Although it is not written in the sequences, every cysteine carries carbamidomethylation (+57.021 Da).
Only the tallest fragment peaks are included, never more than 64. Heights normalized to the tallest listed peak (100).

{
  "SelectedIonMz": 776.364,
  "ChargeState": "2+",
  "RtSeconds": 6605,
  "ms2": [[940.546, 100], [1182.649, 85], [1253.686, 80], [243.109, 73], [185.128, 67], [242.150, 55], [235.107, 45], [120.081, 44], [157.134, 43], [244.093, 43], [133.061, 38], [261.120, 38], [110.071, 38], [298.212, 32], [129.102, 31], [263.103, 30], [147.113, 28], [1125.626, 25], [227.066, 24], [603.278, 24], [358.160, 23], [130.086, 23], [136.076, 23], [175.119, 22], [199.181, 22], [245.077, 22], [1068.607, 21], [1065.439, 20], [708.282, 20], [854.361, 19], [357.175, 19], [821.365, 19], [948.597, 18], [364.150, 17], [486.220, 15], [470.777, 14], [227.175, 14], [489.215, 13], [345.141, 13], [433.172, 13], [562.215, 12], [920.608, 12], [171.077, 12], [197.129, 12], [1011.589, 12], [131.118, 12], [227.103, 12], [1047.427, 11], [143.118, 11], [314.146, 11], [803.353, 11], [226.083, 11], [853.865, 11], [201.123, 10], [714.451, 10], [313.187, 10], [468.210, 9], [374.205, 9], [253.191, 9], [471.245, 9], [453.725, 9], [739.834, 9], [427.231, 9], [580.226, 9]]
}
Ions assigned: 133.061: y1, 261.120: y2, 374.205: y3, 263.103: b2, 364.150: b3, 580.226: b5, 708.282: b6, 821.365: b7, 1065.439: b9, 243.109: y2-18, 244.093: y2-17, 357.175: y3-17, 433.172: b4-18, 562.215: b5-18, 803.353: b7-18, 1047.427: b9-18, 235.107: a2, 345.141: internal-SEQ, 358.160: internal-IDE, 471.245: internal-IDEI, 486.220: internal-EQID, 120.081: Imm-F
Best match: DFTSEQIDEILQN
Match confidence: 99%
Modifications: none; Explained intensity: 34%; Bonds covered: 9 of 12; Protein match: Sodium/potassium-transporting ATPase subunit alpha (ATP1A3, F1MR06); Protein's organism: Bos taurus; Peptide ends: one end was not made by the enzyme; Order not shown by the fragments: D1-F2, S4-E5, D8-E9

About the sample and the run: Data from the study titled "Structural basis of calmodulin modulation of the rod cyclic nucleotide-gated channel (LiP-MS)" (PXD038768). Sample origin: Bos taurus. Rod outer segments in LiP buffer, calmodulin titration, 5 min proteinase K or water, boiled, deoxycholate, TCEP/iodoacetamide, trypsin/Lys-C, C18 cleanup; Easy-nLC 1200 C18 120 min gradient, Orbitrap Exploris 480, 41-window DIA; pooled DDA for library. The sample: material: rod outer segment membranes. Proteins were proteolysed with trypsin. Instrument: Orbitrap Exploris 480; fragmentation: HCD.